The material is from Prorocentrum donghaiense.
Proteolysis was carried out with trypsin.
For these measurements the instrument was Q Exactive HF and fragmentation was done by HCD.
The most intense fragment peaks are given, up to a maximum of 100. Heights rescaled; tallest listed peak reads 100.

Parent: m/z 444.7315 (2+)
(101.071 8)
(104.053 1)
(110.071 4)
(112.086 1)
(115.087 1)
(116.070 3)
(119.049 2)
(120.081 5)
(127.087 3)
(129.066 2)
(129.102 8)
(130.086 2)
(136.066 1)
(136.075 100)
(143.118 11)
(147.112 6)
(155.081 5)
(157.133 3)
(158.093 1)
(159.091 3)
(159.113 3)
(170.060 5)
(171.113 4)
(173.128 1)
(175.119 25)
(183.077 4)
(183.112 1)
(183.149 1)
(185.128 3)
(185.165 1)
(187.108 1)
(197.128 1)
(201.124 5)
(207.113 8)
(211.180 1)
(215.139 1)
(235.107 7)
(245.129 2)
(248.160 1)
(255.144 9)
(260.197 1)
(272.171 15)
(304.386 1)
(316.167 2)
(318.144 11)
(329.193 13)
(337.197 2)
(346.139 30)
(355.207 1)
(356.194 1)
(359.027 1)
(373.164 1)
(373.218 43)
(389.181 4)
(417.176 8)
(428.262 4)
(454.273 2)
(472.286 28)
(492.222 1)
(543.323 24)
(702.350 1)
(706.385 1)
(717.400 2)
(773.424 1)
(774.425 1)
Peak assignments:
| m/z | ion |
|---|---|
| 136.075 | imm(Y) |
| 373.218 | y(3) |
| 346.139 | b(3) |
| 472.286 | y(4) |
| 175.119 | y(1) |
| 543.323 | y(5) |
| 272.171 | y(2) |
| 318.144 | a(3) |
| 143.118 | internal AV-CO |
| 255.144 | y(2)-NH3 |
| 417.176 | b(4) |
| 207.113 | internal AY-CO |
| 101.071 | imm(Q) |
| 235.107 | internal AY |
| 155.081 | a(2) |
| 201.124 | internal VT |
| 171.113 | internal AV |
| 183.077 | b(2) |
| 389.181 | a(4) |
| 454.273 | y(4)-H2O |
| 183.112 | internal VT-H2O |
| 356.194 | y(3)-NH3 |
| 158.093 | y(1)-NH3 |
| 355.207 | y(3)-H2O |
| 706.385 | y(6) |
| 173.128 | internal VT-CO |
| 112.086 | imm(R-NH3) |
Suggested sequence: (-17.03)-QAYAVTPR, probability 99%
Modifications: cyclisation to pyroglutamate on the N-terminus; Molecular formula: C40H61N11O12; Monoisotopic mass: 887.4501 Da; Error: -1.9 ppm; Share of listed intensity explained: 79%; Bonds covered: 6 of 7